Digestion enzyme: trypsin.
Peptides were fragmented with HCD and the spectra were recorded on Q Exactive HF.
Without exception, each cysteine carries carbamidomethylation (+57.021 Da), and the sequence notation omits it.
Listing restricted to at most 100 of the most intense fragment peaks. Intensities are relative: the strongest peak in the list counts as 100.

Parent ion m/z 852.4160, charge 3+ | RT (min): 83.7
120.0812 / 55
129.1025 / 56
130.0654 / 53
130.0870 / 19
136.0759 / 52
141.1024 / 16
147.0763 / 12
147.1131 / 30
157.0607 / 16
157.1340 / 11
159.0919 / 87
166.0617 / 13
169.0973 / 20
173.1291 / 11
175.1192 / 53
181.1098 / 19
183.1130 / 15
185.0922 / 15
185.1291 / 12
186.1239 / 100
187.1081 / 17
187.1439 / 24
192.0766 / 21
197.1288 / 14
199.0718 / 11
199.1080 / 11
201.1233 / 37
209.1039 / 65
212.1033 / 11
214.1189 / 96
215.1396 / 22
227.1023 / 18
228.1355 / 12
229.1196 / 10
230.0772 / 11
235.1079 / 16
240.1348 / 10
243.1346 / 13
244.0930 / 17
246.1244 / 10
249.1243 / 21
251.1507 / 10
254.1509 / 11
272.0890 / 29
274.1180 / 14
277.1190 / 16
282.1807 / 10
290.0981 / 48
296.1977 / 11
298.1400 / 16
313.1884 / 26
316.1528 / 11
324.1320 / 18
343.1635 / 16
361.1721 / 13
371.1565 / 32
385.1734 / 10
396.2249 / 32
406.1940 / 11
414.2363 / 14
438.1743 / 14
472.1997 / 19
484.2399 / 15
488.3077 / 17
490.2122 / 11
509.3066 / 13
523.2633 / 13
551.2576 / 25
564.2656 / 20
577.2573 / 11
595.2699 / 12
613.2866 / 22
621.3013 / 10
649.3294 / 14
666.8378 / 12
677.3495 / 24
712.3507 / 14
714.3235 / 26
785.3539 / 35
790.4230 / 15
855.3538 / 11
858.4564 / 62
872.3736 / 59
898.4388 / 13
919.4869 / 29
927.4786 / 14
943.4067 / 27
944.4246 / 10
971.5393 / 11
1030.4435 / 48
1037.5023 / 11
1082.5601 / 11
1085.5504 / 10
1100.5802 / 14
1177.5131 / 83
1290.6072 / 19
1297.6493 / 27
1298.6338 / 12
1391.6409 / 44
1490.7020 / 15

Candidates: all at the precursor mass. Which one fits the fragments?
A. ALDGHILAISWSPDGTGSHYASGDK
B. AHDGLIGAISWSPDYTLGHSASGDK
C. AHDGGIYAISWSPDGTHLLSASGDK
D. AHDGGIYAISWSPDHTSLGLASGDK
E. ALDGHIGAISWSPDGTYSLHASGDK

Select C (AHDGGIYAISWSPDGTHLLSASGDK).

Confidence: 99%
Interpreted peaks:
147.1131	y1+ +K
406.1940	y4+ +SGD
564.2656	y6+ +SA
677.3495	y7+ +L
790.4230	y8+ +L
927.4786	y9+ +H
1085.5504	y11+ +GT
1297.6493	y13+ +PD
649.3294	y13++
209.1039	b2+ +AH
324.1320	b3+ +D
438.1743	b5+ +GG
551.2576	b6+ +I
714.3235	b7+ +Y
785.3539	b8+ +A
898.4388	b9+ +I
129.1025	y1-H2O+
130.0870	y1-NH3+
274.1180	y6-NH3++
484.2399	b10-H2O++
181.1098	a2+
523.2633	a6+
228.1355	int GGI
230.0772	int DGG
343.1635	int DGGI
371.1565	int PDGT
621.3013	int PDGTHL
136.0759	immonium Y
159.0919	immonium W